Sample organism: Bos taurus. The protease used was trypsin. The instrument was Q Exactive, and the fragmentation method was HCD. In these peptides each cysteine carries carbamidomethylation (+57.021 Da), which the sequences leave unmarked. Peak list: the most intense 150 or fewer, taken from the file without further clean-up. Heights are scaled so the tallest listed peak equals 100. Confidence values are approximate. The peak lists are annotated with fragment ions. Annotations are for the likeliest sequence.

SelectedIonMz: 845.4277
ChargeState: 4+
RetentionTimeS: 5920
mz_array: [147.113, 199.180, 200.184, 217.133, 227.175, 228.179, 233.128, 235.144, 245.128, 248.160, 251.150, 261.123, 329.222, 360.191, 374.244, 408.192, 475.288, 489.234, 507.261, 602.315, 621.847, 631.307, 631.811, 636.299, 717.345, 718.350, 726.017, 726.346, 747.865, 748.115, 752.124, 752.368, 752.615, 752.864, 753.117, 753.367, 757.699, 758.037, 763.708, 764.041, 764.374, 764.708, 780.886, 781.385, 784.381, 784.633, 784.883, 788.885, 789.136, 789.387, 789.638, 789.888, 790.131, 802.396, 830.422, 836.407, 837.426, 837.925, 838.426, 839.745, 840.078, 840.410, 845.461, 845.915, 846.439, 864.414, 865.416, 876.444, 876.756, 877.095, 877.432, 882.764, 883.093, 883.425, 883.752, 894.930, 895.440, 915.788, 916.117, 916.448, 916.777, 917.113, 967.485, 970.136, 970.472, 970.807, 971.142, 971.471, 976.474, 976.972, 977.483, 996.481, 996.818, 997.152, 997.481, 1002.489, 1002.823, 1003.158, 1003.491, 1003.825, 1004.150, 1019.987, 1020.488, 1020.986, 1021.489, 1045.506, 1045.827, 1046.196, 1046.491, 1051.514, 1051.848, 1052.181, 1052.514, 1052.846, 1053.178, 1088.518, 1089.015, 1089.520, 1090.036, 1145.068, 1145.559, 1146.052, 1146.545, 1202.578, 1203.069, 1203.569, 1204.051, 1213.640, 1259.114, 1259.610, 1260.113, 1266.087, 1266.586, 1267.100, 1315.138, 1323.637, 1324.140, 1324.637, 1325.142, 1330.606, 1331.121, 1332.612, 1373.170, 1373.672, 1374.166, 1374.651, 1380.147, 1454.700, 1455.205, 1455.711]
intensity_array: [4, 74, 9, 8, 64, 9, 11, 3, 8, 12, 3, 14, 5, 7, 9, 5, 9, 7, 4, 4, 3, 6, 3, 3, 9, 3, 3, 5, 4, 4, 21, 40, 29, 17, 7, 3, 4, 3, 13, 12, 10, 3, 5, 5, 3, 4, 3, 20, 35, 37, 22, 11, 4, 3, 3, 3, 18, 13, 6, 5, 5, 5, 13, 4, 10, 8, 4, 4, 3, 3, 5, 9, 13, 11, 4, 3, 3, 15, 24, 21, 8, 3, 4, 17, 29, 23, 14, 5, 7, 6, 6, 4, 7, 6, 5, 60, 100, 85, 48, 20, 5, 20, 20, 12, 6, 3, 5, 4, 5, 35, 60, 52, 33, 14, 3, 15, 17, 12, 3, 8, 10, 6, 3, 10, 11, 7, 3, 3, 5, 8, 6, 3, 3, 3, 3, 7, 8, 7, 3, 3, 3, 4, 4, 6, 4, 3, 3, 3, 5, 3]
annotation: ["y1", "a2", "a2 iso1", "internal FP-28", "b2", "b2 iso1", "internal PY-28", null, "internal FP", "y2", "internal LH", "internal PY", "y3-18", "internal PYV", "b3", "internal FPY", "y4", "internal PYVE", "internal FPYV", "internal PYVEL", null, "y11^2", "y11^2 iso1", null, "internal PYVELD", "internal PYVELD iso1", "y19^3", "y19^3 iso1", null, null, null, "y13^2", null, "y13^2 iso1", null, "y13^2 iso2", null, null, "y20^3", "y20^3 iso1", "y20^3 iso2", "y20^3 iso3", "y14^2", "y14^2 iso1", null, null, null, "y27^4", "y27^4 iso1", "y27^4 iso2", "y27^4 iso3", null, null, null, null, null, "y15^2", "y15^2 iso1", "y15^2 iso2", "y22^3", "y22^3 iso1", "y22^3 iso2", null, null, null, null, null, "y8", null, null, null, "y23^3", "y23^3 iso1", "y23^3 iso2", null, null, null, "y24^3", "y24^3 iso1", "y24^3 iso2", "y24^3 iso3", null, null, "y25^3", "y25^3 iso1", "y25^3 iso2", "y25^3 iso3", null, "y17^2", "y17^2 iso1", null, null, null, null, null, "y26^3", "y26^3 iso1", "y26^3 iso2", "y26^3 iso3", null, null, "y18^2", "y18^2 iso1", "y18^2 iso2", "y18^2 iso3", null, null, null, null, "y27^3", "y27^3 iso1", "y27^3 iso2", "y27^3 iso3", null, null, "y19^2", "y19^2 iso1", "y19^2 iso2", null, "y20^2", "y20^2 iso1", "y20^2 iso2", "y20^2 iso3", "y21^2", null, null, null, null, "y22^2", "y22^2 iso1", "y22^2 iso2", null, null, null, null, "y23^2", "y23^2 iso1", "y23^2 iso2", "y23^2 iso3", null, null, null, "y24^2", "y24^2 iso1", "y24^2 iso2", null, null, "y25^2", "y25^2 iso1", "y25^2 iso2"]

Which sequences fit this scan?
LIFPYVELDLHSYDLGIENRDATNDQVTK
How sure: 0.99